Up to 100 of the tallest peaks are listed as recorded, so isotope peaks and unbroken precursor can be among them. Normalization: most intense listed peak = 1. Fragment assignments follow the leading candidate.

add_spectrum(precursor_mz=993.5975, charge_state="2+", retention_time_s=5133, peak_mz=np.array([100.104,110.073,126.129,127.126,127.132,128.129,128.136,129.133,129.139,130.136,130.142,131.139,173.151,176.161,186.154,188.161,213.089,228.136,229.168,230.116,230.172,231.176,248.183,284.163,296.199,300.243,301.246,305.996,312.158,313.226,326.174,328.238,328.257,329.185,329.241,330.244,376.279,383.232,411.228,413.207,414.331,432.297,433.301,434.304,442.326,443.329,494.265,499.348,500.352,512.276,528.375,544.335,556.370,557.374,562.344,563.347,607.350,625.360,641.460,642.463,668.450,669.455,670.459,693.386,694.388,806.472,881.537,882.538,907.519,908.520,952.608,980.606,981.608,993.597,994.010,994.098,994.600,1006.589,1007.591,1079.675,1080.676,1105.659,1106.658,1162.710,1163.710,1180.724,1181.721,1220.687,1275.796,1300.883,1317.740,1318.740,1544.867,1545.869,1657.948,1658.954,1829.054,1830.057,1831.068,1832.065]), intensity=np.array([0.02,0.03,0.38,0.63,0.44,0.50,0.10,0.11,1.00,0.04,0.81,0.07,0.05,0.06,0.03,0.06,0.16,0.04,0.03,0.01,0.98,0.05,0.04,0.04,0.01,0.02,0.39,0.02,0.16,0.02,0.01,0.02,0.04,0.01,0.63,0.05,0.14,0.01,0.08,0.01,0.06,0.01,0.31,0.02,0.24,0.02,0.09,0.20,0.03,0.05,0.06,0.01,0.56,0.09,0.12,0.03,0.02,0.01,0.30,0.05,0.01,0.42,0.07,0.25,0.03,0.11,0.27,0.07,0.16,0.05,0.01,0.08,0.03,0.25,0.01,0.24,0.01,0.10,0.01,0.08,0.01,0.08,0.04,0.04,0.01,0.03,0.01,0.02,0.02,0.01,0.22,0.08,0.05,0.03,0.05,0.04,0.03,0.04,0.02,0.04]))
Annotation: 126.129: reporter ion | 127.126: reporter ion | 127.132: reporter ion | 128.129: reporter ion | 128.136: reporter ion | 129.133: reporter ion | 129.139: reporter ion | 130.136: reporter ion | 130.142: reporter ion | 131.139: reporter ion | 213.089: int. PD | 228.136: int. IGG | 230.172: whole tag | 231.176: whole tag 13C | 301.246: a(1) | 312.158: int. PDV | 326.174: int. LPD | 329.241: b(1) | 330.244: b(1) 13C | 376.279: y(1) | 411.228: int. PDVV | 414.331: a(2) | 433.301: y(2) | 434.304: y(2) 13C | 442.326: b(2) | 443.329: b(2) 13C | 499.348: b(3) | 500.352: b(3) 13C | 512.276: int. PDVVT | 528.375: a(4) | 544.335: y(3)-H2O | 556.370: b(4) | 557.374: b(4) 13C | 562.344: y(3) | 563.347: y(3) 13C | 625.360: int. PDVVTI | 641.460: a(5) | 642.463: a(5) 13C | 669.455: b(5) | 670.459: b(5) 13C | 693.386: y(4) | 694.388: y(4) 13C | 806.472: y(5) | 881.537: b(7) | 882.538: b(7) 13C | 907.519: y(6) | 908.520: y(6) 13C | 952.608: a(8) | 980.606: b(8) | 981.608: b(8) 13C | 993.597: precursor(2+) | 994.098: precursor(2+) 13C | 994.600: precursor(2+) 13C2 | 1006.589: y(7) | 1007.591: y(7) 13C | 1079.675: b(9) | 1080.676: b(9) 13C | 1105.659: y(8) | 1106.658: y(8) 13C | 1162.710: b(10)-H2O | 1163.710: b(10)-H2O 13C | 1180.724: b(10) | 1181.721: b(10) 13C | 1220.687: y(9) | 1275.796: b(11)-H2O | 1317.740: y(10) | 1318.740: y(10) 13C | 1544.867: y(13) | 1545.869: y(13) 13C | 1657.948: y(14) | 1658.954: y(14) 13C
Candidate: [TMT6plex]-VIGGLPDVVTIMEGK[TMT6plex]
Match confidence: 90%
PTMs: a TMT 6/10/11-plex tag on the N-terminus and a TMT 6/10/11-plex tag on K15 | Theoretical neutral mass: 1985.1637 Da | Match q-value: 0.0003 | Organism: Mus musculus | Observed mass: 1985.180 Da | Order not shown by the fragments: none

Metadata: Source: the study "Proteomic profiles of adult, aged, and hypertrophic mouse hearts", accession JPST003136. Sample species: Mus musculus. Cleavage enzyme: trypsin. How were the spectra acquired? On Q Exactive, using HCD.